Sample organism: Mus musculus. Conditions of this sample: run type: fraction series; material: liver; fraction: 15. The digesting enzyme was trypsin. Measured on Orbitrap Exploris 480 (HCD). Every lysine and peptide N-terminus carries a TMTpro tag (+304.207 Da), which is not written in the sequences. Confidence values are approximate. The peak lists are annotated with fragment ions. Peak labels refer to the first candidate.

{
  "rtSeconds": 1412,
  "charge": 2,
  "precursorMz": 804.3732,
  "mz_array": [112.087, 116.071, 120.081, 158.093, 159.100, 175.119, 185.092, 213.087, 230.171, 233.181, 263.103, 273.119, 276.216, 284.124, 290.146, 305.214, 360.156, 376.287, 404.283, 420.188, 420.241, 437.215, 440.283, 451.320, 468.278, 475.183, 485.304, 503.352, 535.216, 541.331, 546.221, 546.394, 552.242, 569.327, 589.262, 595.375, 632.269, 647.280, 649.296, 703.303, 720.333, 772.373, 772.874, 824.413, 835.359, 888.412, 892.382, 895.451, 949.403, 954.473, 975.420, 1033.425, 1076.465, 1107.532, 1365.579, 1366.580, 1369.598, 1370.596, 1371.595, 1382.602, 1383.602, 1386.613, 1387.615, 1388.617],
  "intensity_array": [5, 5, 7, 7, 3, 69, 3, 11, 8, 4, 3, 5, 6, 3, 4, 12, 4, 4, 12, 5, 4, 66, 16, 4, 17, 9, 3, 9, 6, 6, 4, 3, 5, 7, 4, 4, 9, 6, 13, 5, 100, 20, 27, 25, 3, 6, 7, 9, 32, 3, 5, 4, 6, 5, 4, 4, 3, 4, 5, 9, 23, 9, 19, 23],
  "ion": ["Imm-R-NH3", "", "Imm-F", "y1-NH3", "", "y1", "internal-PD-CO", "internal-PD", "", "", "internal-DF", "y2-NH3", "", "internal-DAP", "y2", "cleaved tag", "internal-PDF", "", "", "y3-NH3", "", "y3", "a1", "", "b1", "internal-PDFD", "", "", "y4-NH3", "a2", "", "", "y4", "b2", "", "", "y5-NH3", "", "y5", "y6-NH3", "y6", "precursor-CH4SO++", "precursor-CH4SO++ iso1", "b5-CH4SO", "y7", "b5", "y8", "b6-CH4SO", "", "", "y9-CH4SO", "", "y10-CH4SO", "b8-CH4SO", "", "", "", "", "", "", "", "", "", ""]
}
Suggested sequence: YTM(+15.99)GDAPDFDR [almost certain, 99%]
Mass error: +3.8 ppm | Bonds covered: 10 of 10 | Precursor neutral mass: 1606.732 Da | Stretches of unproven order: none